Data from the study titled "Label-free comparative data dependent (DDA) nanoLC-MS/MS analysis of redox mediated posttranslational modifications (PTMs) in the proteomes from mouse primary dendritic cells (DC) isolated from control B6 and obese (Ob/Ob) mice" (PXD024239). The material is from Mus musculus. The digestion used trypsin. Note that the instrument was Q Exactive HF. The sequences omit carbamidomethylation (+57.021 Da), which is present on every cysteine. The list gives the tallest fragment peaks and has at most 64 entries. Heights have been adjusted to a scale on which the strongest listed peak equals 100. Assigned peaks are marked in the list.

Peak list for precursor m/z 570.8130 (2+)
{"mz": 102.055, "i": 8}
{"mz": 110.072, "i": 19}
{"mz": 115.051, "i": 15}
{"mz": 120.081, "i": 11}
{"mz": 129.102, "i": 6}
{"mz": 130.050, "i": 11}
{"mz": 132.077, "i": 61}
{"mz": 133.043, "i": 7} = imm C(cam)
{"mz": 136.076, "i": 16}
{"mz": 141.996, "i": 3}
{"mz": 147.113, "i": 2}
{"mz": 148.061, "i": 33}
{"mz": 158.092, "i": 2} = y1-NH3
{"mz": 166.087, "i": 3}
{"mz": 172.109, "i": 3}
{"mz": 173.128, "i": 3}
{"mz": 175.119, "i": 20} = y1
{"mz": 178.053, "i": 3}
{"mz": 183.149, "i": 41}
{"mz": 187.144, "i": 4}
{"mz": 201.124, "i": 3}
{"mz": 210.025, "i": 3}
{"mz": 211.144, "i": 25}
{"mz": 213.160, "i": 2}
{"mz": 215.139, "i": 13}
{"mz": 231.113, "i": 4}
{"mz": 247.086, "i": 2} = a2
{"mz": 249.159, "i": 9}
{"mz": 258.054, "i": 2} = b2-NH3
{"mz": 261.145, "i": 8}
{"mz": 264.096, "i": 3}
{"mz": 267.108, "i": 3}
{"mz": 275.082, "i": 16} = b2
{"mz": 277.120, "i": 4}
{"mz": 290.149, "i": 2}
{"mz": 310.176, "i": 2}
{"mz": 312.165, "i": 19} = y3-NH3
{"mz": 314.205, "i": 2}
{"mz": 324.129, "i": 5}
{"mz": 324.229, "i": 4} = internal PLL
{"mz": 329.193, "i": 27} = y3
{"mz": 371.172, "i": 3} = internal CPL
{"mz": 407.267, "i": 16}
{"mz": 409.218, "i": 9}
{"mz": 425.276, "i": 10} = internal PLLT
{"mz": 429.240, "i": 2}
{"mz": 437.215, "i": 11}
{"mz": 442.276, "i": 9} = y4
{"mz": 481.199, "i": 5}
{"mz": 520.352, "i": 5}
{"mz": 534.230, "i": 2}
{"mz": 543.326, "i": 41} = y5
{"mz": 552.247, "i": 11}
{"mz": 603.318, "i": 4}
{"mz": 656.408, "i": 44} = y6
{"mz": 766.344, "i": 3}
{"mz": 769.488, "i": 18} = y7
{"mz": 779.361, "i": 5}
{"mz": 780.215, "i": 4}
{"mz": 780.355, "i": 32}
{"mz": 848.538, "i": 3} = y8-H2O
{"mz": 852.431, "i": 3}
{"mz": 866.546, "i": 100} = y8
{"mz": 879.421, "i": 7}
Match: NCPLLTIPGR
Est. probability: 0.99
Other candidates: none
Mods: only the fixed ones
Share of listed intensity explained: 42%
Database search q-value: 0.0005
Organism: Mus musculus
Measured neutral mass: 1139.611 Da
Specificity: one end was not made by the enzyme